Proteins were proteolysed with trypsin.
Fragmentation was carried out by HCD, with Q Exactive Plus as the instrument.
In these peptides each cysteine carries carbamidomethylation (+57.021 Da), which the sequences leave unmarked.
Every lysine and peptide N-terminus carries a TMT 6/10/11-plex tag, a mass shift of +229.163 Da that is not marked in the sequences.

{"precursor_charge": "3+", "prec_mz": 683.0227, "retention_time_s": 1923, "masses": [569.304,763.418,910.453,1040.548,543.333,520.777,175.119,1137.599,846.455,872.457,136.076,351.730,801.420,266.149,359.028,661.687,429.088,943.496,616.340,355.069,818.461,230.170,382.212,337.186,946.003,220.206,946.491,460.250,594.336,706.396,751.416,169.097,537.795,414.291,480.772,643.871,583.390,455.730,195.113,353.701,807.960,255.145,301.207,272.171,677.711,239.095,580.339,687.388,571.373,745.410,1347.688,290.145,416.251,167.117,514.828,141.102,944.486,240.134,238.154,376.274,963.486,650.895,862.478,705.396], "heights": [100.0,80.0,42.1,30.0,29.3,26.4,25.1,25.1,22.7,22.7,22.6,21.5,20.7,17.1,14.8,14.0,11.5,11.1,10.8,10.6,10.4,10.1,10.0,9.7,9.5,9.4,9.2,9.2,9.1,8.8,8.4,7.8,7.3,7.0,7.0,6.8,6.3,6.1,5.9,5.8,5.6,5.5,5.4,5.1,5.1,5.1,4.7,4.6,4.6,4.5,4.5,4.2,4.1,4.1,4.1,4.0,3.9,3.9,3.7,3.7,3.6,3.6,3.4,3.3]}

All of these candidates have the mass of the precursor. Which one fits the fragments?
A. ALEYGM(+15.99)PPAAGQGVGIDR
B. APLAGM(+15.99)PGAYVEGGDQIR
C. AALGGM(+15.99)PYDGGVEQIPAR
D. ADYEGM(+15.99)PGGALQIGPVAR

Best fit: A
A count of matched b and y ions gives 17 for A, 3 for B, 2 for C and 2 for D.

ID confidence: 99%
Peak annotations:
175.119,y1
290.145,y2
460.250,y4
616.340,y6
801.420,y8
872.457,y9
943.496,y10
1040.548,y11
520.777,y11^2
1137.599,y12
569.304,y12^2
301.207,b1
414.291,b2
543.333,b3
706.396,b4
763.418,b5
910.453,b6
745.410,b5-H2O
846.455,b6-CH4SO
661.687,precursor-CH4SO^3
141.102,internal-PA-CO
167.117,internal-PP-CO
169.097,internal-PA
195.113,internal-PP
240.134,internal-PAA
266.149,internal-PPA
337.186,internal-PPAA
136.076,Imm-Y
230.170,whole tag